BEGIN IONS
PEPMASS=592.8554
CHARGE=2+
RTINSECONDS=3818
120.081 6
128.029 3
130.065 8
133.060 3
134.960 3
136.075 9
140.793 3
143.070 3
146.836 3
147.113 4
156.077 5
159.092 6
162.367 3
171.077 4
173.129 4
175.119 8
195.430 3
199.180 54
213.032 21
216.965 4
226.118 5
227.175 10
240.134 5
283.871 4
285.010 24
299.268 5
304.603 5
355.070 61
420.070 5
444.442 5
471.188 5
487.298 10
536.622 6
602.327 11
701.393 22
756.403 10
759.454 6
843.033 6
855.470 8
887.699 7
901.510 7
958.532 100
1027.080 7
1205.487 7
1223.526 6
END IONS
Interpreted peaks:
mz,ion
175.119,y(1)
487.298,y(4)
602.327,y(5)
701.393,y(6)
901.510,y(8)
958.532,y(9)
227.175,b(2)
199.180,a(2)
Proposed peptide: IIGSLVDQALR (99%)
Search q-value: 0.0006
Source protein: Protease HtpX (htpX, A0A2K8UH23)
Order not fixed by the main ion series: S4-L5, Q8-L10

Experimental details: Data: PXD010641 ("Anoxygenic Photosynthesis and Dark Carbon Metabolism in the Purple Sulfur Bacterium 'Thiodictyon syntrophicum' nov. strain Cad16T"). The sample analysed here came from Candidatus Thiodictyon syntrophicum str. Cad16. Conditions of this sample: strain: Cad16T; genome: GCA_002813775.1; material: cells from in situ dialysis bag culture; medium: autotrophic Pfennig's medium II; setting: Lake Cadagno chemocline, in situ. Digestion: trypsin. The peptide ions were fragmented by HCD; the mass spectrometer was Q Exactive.